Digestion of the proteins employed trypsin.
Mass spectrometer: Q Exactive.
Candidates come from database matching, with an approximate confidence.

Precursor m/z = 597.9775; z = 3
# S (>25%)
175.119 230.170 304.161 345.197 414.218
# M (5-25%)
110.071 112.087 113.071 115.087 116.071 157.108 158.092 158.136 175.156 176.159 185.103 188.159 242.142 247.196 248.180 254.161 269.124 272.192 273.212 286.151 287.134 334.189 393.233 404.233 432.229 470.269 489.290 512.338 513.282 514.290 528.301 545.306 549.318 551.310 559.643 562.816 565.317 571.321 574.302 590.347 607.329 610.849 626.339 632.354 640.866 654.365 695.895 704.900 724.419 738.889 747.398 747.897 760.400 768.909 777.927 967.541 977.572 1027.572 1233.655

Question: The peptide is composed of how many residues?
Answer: The peptide is 11 residues long.

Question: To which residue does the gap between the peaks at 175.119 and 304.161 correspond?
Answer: The spacing of 129.042 matches glutamate (E), whose residue mass is 129.043.

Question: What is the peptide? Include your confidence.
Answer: (+229.16)-DS(+79.97)PRPGK(+229.16)PDER
Confidence: very high
Alternative assignments: none in contention

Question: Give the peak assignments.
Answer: 304.161: y2, 414.218: b2-H3PO4, 230.170: tag ion, 175.119: y1, 345.197: b1, 724.419: internal-PGK(+229.16)PD, 640.866: y9^2+, 112.087: immonium R-NH3, 1027.572: y7, 565.317: p-H3PO4^3+, 695.895: b9-H3PO4^2+, 254.161: internal-PR, 632.354: y9-NH3^2+, 512.338: internal-PGK(+229.16), 286.151: y2-H2O, 158.092: y1-NH3, 287.134: y2-NH3, 514.290: y7^2+, 334.189: b4-H3PO4^2+, 157.108: y1-H2O

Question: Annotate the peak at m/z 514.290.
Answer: It is y7^2+ at m/z 514.290: the last 7 residues (PGKPDER), charge 2+.

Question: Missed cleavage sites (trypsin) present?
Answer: It has none.

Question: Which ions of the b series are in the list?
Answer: b1.

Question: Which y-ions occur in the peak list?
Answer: y1, y2, y7 and y9.